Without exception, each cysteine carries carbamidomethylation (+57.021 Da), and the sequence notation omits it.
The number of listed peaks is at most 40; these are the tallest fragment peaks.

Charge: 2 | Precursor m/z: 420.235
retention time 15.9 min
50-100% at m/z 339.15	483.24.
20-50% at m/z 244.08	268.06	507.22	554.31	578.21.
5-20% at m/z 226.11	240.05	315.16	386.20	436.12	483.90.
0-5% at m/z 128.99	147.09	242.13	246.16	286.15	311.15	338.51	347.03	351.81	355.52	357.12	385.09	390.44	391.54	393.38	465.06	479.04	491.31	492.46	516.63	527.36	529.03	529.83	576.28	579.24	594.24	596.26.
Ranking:
#1 EK(fo)APAAPK (favoured, 75%)
#2 (fo)-EKAPAAPK (outside chance, 15%)
Peaks accounted for, assuming the first:
483.24 y5
339.15 b3-H2O
554.31 y6
268.06 b2-H2O
244.08 y2
578.21 b6-H2O
507.22 b5-H2O
315.16 y3
386.20 y4
436.12 b4-H2O
226.11 y2-H2O
128.99 y1-H2O
596.26 b6
242.13 y5++
147.09 y1

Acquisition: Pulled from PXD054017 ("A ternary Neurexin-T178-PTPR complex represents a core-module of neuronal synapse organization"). Species listed for the study: Mus musculus and Rattus norvegicus. The protease here was trypsin. Peptide fragmentation: CID. The fragment scans are low resolution (about ±0.5 m/z).